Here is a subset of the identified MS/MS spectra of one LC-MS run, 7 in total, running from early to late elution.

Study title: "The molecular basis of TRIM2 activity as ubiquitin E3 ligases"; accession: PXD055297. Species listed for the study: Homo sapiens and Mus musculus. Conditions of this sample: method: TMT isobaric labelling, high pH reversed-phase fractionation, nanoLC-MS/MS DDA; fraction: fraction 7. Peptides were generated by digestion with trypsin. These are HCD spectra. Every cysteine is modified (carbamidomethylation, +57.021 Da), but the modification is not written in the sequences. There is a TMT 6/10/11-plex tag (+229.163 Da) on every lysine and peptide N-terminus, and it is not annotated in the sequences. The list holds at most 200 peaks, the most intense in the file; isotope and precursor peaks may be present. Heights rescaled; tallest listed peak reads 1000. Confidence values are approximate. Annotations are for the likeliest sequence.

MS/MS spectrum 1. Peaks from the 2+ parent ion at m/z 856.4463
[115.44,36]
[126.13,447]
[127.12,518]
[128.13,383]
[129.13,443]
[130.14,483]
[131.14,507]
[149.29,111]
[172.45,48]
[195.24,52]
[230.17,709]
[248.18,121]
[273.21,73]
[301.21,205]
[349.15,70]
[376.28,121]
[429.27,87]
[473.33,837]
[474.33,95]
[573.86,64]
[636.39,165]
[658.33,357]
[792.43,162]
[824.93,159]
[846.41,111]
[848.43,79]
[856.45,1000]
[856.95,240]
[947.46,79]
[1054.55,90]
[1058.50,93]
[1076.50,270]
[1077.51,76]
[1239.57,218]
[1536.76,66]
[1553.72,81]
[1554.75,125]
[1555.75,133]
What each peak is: 126.13 = reporter | 127.12 = reporter | 128.13 = reporter | 129.13 = reporter | 130.14 = reporter | 131.14 = reporter | 230.17 = intact tag | 273.21 = a1 | 301.21 = b1 | 376.28 = y1 | 429.27 = b2 | 473.33 = y2 | 636.39 = y3 | 658.33 = b4 | 846.41 = b6 | 856.45 = parent++ | 856.95 = parent++ isotope | 947.46 = b7 | 1054.55 = y7 | 1058.50 = b8-H2O | 1076.50 = b8 | 1077.51 = b8 isotope | 1239.57 = b9
First choice: AQNDSTTEYPK (prob. 0.99)
Error: -2.9 ppm

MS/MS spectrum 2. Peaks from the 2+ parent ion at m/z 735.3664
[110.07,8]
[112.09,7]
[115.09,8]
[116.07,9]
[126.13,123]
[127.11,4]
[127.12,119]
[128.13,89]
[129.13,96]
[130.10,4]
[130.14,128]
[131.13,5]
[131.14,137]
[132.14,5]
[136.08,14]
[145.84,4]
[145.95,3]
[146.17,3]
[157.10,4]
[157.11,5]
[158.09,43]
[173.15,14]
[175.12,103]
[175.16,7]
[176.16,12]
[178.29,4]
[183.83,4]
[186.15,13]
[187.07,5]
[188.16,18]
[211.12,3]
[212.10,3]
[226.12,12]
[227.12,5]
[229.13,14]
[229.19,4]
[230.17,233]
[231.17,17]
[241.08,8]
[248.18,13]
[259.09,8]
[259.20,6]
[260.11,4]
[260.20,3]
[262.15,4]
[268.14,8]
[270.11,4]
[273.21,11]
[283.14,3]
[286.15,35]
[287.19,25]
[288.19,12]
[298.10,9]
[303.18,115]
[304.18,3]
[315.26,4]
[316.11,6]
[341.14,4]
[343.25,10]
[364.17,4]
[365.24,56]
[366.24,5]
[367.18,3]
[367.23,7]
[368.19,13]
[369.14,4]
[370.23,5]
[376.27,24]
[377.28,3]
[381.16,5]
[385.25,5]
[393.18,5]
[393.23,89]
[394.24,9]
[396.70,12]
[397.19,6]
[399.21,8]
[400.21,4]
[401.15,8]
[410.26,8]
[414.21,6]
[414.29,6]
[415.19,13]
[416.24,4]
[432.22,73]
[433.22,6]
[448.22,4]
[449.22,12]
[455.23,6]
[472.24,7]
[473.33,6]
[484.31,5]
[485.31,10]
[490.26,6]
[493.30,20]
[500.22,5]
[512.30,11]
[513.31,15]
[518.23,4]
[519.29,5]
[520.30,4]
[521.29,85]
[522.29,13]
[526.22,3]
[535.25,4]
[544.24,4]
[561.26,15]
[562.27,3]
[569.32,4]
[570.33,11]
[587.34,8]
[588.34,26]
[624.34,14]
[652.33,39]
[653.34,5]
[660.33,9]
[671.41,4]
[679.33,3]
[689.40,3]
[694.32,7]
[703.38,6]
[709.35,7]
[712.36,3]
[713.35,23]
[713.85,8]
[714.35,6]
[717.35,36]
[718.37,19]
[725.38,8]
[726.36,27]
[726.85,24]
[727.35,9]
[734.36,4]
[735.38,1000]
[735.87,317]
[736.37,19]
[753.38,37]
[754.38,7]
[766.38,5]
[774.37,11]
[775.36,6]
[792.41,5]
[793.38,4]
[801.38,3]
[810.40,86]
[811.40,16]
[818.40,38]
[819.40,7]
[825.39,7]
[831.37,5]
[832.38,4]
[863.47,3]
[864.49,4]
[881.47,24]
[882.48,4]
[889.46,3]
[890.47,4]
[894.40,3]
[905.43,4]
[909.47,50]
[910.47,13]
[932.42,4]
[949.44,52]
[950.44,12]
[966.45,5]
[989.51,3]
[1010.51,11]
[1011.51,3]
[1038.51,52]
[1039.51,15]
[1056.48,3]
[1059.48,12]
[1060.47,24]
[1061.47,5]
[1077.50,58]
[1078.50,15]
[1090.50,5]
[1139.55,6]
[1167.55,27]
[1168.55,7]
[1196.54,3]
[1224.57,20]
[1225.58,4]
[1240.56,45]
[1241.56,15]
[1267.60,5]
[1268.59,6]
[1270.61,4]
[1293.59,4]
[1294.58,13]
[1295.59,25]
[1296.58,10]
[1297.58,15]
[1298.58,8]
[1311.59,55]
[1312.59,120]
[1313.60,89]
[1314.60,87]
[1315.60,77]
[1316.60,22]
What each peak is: 112.09 = imm(R-NH3) | 126.13 = reporter | 127.12 = reporter | 128.13 = reporter | 129.13 = reporter | 130.14 = reporter | 131.14 = reporter | 132.14 = reporter isotope | 136.08 = imm(Y) | 157.10 = internal GV | 157.11 = y1-H2O | 158.09 = y1-NH3 | 175.12 = y1 | 187.07 = internal EG | 229.13 = y2-NH3 | 230.17 = intact tag | 231.17 = intact tag isotope | 241.08 = internal EE-H2O | 259.09 = internal EE | 260.11 = internal QM | 286.15 = y3-NH3 | 298.10 = internal EEG-H2O | 303.18 = y3 | 304.18 = y3 isotope | 316.11 = internal EEG | 365.24 = a1 | 366.24 = a1 isotope | 393.23 = b1 | 394.24 = b1 isotope | 414.21 = y4-H2O | 415.19 = y4-NH3 | 432.22 = y4 | 433.22 = y4 isotope | 493.30 = a2 | 521.29 = b2 | 522.29 = b2 isotope | 544.24 = y5-NH3 | 561.26 = y5 | 562.27 = y5 isotope | 624.34 = a3 | 652.33 = b3 | 653.34 = b3 isotope | 660.33 = y6 | 717.35 = y7 | 725.38 = a4 | 726.36 = parent-H2O++ | 753.38 = b4 | 754.38 = b4 isotope | 793.38 = b5-NH3 | 801.38 = y8-NH3 | 810.40 = b5 | 811.40 = b5 isotope | 818.40 = y8 | 819.40 = y8 isotope | 881.47 = a6 | 882.48 = a6 isotope | 909.47 = b6 | 910.47 = b6 isotope | 932.42 = y9-NH3 | 949.44 = y9 | 950.44 = y9 isotope | 1010.51 = a7 | 1011.51 = a7 isotope | 1038.51 = b7 | 1039.51 = b7 isotope | 1059.48 = y10-H2O | 1060.47 = y10-NH3 | 1061.47 = y10-NH3 isotope | 1077.50 = y10 | 1078.50 = y10 isotope | 1167.55 = b8 | 1168.55 = b8 isotope | 1224.57 = b9 | 1225.58 = b9 isotope
First choice: YQMTGVEEGAR (prob. 0.99)
Error: -0.0 ppm

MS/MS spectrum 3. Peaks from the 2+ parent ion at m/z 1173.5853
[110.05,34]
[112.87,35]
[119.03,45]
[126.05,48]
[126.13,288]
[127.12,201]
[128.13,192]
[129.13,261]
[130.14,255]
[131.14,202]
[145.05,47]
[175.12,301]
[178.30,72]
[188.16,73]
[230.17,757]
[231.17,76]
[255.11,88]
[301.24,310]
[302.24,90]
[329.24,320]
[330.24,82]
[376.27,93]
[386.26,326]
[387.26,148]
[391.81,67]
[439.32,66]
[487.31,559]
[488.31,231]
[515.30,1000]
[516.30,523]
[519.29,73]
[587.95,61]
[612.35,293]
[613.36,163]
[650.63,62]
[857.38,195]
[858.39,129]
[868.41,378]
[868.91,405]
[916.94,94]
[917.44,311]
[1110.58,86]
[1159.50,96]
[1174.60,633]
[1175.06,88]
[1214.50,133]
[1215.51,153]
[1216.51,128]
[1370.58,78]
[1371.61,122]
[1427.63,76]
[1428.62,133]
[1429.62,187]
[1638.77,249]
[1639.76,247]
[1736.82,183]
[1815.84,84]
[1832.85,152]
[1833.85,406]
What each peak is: 126.13 = reporter | 127.12 = reporter | 128.13 = reporter | 129.13 = reporter | 130.14 = reporter | 131.14 = reporter | 175.12 = y1 | 230.17 = intact tag | 231.17 = intact tag isotope | 301.24 = a1 | 302.24 = a1 isotope | 329.24 = b1 | 330.24 = b1 isotope | 386.26 = b2 | 387.26 = b2 isotope | 487.31 = a3 | 488.31 = a3 isotope | 515.30 = b3 | 516.30 = b3 isotope | 519.29 = internal PPPLGG | 612.35 = b4 | 613.36 = b4 isotope | 857.38 = y11 | 858.39 = y11 isotope | 1214.50 = y16 | 1215.51 = y16 isotope | 1216.51 = y16 2nd isotope | 1427.63 = y19
First choice: VGEPPPLGGVGGGGEGGGAGGGPGDR (prob. 0.90)
Error: -0.1 ppm

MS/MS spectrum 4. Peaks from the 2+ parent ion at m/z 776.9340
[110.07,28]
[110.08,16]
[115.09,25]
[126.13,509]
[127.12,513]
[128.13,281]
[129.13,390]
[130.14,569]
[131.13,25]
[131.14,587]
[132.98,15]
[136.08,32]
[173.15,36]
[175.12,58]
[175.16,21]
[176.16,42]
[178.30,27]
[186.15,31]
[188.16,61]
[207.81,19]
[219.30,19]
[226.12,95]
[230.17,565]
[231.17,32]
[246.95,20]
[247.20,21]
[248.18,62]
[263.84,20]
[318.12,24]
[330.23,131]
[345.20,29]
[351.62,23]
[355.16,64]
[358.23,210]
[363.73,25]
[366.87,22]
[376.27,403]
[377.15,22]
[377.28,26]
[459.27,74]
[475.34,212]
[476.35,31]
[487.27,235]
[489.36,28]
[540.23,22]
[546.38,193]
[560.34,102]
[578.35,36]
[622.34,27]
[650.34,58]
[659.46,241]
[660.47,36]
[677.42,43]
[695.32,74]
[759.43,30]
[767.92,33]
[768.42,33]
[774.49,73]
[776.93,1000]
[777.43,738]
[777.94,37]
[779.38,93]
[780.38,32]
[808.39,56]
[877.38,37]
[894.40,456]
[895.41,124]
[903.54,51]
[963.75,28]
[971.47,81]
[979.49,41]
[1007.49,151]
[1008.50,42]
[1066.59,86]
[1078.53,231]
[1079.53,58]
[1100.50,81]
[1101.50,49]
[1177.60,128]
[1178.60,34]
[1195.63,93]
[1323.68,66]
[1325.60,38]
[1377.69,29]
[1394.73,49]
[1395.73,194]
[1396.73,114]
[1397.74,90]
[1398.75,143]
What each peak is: 126.13 = reporter | 127.12 = reporter | 128.13 = reporter | 129.13 = reporter | 130.14 = reporter | 131.14 = reporter | 136.08 = imm(Y) | 230.17 = intact tag | 231.17 = intact tag isotope | 330.23 = y4++ | 358.23 = b1 | 376.27 = y1 | 377.28 = y1 isotope | 459.27 = a2 | 475.34 = y2 | 476.35 = y2 isotope | 487.27 = b2 | 546.38 = y3 | 622.34 = a3 | 650.34 = b3 | 659.46 = y4 | 660.47 = y4 isotope | 767.92 = parent-H2O++ | 768.42 = parent-H2O++ isotope | 774.49 = y5 | 776.93 = parent++ | 777.43 = parent++ isotope | 777.94 = parent++ 2nd isotope | 779.38 = b4 | 780.38 = b4 isotope | 877.38 = b5-NH3 | 894.40 = b5 | 895.41 = b5 isotope | 903.54 = y6 | 979.49 = a6 | 1007.49 = b6 | 1008.50 = b6 isotope | 1066.59 = y7 | 1078.53 = b7 | 1079.53 = b7 isotope | 1177.60 = b8 | 1178.60 = b8 isotope | 1195.63 = y8
First choice: QEYEDIAVK (prob. 0.99)
Error: -1.0 ppm

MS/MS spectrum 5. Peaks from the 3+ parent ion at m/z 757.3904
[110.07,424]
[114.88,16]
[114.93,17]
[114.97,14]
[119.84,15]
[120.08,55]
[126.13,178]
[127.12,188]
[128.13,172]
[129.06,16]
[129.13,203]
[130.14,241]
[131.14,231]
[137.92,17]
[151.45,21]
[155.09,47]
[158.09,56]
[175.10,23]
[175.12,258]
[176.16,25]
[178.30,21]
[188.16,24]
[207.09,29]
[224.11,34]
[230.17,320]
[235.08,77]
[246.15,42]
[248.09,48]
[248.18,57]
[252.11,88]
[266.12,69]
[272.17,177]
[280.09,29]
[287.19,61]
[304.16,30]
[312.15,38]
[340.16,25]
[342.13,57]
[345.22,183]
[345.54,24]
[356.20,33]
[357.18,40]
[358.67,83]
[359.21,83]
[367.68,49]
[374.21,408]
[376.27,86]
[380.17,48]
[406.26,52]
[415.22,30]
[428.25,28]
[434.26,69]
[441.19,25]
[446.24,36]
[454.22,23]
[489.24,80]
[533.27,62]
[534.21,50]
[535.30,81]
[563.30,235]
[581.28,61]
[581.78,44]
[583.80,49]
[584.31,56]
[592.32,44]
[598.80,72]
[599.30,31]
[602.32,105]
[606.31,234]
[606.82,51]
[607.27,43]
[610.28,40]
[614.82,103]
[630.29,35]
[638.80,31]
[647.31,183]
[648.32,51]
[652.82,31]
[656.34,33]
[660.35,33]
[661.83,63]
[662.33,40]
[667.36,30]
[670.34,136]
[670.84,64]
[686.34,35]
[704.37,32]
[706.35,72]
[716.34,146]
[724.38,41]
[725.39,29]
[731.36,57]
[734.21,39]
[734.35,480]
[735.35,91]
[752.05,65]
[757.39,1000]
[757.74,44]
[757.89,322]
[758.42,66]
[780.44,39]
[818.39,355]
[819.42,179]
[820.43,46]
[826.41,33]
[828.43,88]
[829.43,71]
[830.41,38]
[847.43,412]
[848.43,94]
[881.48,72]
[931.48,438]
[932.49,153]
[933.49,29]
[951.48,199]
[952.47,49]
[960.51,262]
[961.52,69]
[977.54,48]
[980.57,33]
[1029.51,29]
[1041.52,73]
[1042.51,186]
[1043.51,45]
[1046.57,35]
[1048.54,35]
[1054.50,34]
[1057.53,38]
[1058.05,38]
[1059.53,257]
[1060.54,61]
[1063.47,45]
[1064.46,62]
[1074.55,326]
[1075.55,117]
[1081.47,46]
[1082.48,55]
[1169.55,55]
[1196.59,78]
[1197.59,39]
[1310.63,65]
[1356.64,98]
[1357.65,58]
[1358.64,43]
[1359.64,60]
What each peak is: 110.07 = imm(H) | 126.13 = reporter | 127.12 = reporter | 128.13 = reporter | 129.13 = reporter | 130.14 = reporter | 131.14 = reporter | 158.09 = y1-NH3 | 175.12 = y1 | 224.11 = internal NH-CO | 230.17 = intact tag | 246.15 = y2 | 252.11 = internal NH | 266.12 = internal HQ | 356.20 = y3-H2O | 357.18 = y3-NH3 | 359.21 = b1 | 374.21 = y3 | 380.17 = internal NHQ | 446.24 = b2 | 489.24 = y4 | 533.27 = b3 | 584.31 = y5-H2O | 598.80 = y10++ | 599.30 = y10++ isotope | 602.32 = y5 | 606.31 = b9++ | 630.29 = b4-NH3 | 647.31 = b4 | 661.83 = b10-NH3++ | 662.33 = b10-NH3++ isotope | 670.34 = b10++ | 670.84 = b10++ isotope | 706.35 = a5 | 716.34 = b5-H2O | 731.36 = y6 | 734.35 = b5 | 735.35 = b5 isotope | 818.39 = y7 | 826.41 = b13-NH3++ | 830.41 = b6-NH3 | 847.43 = b6 | 848.43 = b6 isotope | 931.48 = y8 | 932.49 = y8 isotope | 933.49 = y8 2nd isotope | 960.51 = b7 | 961.52 = b7 isotope | 1041.52 = y9-H2O | 1042.51 = y9-NH3 | 1043.51 = y9-NH3 isotope | 1057.53 = b8-NH3 | 1059.53 = y9 | 1060.54 = y9 isotope | 1074.55 = b8 | 1075.55 = b8 isotope | 1196.59 = y10 | 1197.59 = y10 isotope | 1310.63 = y11
First choice: ESSNSLLNHQLSEIDQAR (prob. 0.99)
Error: -0.3 ppm

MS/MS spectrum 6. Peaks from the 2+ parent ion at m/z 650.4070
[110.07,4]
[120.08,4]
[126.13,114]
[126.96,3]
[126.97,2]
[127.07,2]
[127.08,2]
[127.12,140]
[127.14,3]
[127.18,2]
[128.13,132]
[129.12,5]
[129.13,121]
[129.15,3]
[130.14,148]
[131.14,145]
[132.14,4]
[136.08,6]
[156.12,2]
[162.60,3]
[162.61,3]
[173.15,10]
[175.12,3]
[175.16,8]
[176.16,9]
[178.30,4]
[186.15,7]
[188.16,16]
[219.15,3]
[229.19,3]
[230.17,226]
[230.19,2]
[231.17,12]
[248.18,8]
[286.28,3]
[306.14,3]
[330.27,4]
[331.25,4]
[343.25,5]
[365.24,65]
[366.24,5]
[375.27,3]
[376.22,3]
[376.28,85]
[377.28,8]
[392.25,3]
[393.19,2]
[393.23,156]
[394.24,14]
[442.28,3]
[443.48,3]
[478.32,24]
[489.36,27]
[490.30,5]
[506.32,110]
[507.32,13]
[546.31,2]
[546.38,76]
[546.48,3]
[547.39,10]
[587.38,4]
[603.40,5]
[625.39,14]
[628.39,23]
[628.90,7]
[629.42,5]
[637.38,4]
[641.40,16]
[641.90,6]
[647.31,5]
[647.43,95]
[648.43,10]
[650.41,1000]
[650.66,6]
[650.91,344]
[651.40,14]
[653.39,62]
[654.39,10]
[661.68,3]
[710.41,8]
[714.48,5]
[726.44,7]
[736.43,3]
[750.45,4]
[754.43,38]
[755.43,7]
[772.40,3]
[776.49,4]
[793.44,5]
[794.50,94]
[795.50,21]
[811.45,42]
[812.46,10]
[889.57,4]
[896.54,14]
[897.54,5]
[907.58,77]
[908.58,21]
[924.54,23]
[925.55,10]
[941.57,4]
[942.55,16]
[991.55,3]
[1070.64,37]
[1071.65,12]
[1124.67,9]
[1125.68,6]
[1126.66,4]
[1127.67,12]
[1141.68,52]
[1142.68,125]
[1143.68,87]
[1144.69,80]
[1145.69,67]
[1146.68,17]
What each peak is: 120.08 = imm(F) | 126.13 = reporter | 127.12 = reporter | 127.14 = reporter | 128.13 = reporter | 129.13 = reporter | 130.14 = reporter | 131.14 = reporter | 132.14 = reporter isotope | 136.08 = imm(Y) | 230.17 = intact tag | 231.17 = intact tag isotope | 306.14 = internal FTG | 365.24 = a1 | 366.24 = a1 isotope | 376.28 = y1 | 377.28 = y1 isotope | 393.23 = b1 | 394.24 = b1 isotope | 478.32 = a2 | 489.36 = y2 | 506.32 = b2 | 507.32 = b2 isotope | 546.38 = y3 | 547.39 = y3 isotope | 625.39 = a3 | 629.42 = y4-H2O | 641.40 = parent-H2O++ | 641.90 = parent-H2O++ isotope | 647.43 = y4 | 648.43 = y4 isotope | 650.41 = parent++ | 650.91 = parent++ isotope | 653.39 = b3 | 654.39 = b3 isotope | 726.44 = a4 | 736.43 = b4-H2O | 754.43 = b4 | 755.43 = b4 isotope | 776.49 = y5-H2O | 793.44 = b5-H2O | 794.50 = y5 | 795.50 = y5 isotope | 811.45 = b5 | 812.46 = b5 isotope | 889.57 = y6-H2O | 896.54 = a6 | 897.54 = a6 isotope | 907.58 = y6 | 908.58 = y6 isotope | 924.54 = b6 | 925.55 = b6 isotope
First choice: YLFTGLK (prob. 0.99)
Error: -0.7 ppm

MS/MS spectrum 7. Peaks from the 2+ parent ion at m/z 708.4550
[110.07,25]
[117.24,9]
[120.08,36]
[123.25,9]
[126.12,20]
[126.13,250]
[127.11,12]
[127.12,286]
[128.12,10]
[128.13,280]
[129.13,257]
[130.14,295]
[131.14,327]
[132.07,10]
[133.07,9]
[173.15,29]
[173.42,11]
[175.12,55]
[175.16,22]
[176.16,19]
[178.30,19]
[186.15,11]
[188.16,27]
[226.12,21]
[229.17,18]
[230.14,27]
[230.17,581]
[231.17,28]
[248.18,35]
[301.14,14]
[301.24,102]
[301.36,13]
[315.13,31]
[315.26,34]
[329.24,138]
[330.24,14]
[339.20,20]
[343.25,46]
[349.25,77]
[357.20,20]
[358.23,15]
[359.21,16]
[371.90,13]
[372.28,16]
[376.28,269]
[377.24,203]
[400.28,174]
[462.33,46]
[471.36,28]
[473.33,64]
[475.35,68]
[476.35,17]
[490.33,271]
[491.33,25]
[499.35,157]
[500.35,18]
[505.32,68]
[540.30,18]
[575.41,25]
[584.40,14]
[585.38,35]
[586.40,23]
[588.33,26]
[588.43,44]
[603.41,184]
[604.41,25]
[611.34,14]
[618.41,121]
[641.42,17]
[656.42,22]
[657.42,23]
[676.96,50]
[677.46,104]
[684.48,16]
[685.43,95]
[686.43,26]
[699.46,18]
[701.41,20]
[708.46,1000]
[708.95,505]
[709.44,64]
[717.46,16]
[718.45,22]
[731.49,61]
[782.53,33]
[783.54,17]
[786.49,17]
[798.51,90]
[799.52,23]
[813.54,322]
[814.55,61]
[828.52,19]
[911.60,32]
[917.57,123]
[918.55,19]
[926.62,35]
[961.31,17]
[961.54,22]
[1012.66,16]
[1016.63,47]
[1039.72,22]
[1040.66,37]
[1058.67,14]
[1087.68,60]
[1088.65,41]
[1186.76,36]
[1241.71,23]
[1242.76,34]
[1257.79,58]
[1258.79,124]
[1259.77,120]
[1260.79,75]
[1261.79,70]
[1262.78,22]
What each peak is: 126.12 = reporter | 126.13 = reporter | 127.12 = reporter | 128.13 = reporter | 129.13 = reporter | 130.14 = reporter | 131.14 = reporter | 230.17 = intact tag | 231.17 = intact tag isotope | 301.24 = a1 | 329.24 = b1 | 357.20 = internal AVW | 372.28 = a2 | 376.28 = y1 | 400.28 = b2 | 471.36 = a3 | 499.35 = b3 | 500.35 = b3 isotope | 505.32 = y2 | 618.41 = y3 | 685.43 = b4 | 686.43 = b4 isotope | 699.46 = parent-H2O++ | 708.46 = parent++ | 731.49 = y4 | 798.51 = b5 | 799.52 = b5 isotope | 911.60 = b6 | 917.57 = y5 | 1016.63 = y6 | 1087.68 = y7
First choice: VAVWILEK (prob. 0.99)
Error: +0.1 ppm
Probably mixed in: FIIPQIVK [z=2] - 475.35 = y2 | 490.33 = b2 | 588.43 = y3 | 603.41 = b3 | 813.54 = y5 | 828.52 = b5 | 926.62 = y6 | 1039.72 = y7